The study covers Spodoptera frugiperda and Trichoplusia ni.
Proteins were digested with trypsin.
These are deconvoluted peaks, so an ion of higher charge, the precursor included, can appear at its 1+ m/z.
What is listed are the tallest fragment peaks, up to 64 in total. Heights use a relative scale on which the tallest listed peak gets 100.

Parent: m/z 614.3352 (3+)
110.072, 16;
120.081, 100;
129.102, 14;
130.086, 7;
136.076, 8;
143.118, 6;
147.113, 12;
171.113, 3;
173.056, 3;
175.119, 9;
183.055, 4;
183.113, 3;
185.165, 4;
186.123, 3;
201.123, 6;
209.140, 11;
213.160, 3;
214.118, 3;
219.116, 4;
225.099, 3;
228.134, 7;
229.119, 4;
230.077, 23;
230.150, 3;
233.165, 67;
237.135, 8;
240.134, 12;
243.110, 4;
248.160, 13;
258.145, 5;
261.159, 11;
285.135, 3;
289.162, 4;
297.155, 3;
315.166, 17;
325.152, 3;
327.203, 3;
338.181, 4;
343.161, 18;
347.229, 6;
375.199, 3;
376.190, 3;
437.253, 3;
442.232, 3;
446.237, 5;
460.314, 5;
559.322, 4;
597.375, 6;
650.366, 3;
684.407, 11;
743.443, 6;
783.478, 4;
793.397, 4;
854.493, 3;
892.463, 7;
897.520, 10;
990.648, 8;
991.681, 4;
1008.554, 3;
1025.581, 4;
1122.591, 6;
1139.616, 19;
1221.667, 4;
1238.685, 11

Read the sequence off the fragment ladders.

For the precursor at m/z 614.3352 in charge state 3+, the neutral mass is 1839.984 Da.

y-ion ladder, read starting at the C-terminus, from H2O plus a proton (19.018):
y1 147.113: +128.095 = K
y2 248.160: +101.047 = T
y3 347.229: +99.069 = V
y4 460.314: +113.085 = L/I
y5 597.375: +137.061 = H
y6 684.407: +87.032 = S
y7 783.478: +99.071 = V
y8 897.520: +114.042 = N
y9 1025.581: +128.061 = Q
y10 1139.616: +114.035 = N
y11 1238.685: +99.069 = V
Subtracting the last y ion from MH+: 602.31 = an open gap

b series (read from the N-terminus; start 1.007, a proton):
b2 261.159: +260.152 = a gap, perhaps F + L/I
b3 376.190: +115.031 = D

Joining the ladders at b 376.190 and y 1238.685: 227.12 = a gap, perhaps A + R, or L/I + N, or Q + V

The steps fix {260.152}D{227.12}VNQNVSHLVTK, where a mass stands for residues that they leave open. Each L may be isoleucine.

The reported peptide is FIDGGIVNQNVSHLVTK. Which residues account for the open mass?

FI accounts for the 260.152 gap (calc. 260.152).
GGI accounts for the 227.12 gap (calc. 227.127).
Peptide mass: 1839.984 Da (calculated).

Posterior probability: 0.99
Marked peaks:
110.072 → imm. H
120.081 → imm. F
129.102 → y1-H2O
130.086 → y1-NH3
143.118 → internal-GI-CO
147.113 → y1
171.113 → internal-GI
173.056 → internal-DG
183.113 → internal-VT-H2O
185.165 → internal-IV-CO
186.123 → internal-VN-CO
201.123 → internal-VT
213.160 → internal-IV
214.118 → internal-VN
225.099 → internal-SH
228.134 → internal-GGI
229.119 → internal-ID
230.077 → internal-DGG
230.150 → y2-H2O
233.165 → a2
243.110 → internal-NQ
248.160 → y2
261.159 → b2
327.203 → internal-IVN
338.181 → internal-SHL
343.161 → internal-IDGG
347.229 → y3
376.190 → b3
437.253 → internal-VSHL
460.314 → y4
597.375 → y5
684.407 → y6
783.478 → y7
897.520 → y8
1008.554 → y9-NH3
1025.581 → y9
1122.591 → y10-NH3
1139.616 → y10
1221.667 → y11-NH3
1238.685 → y11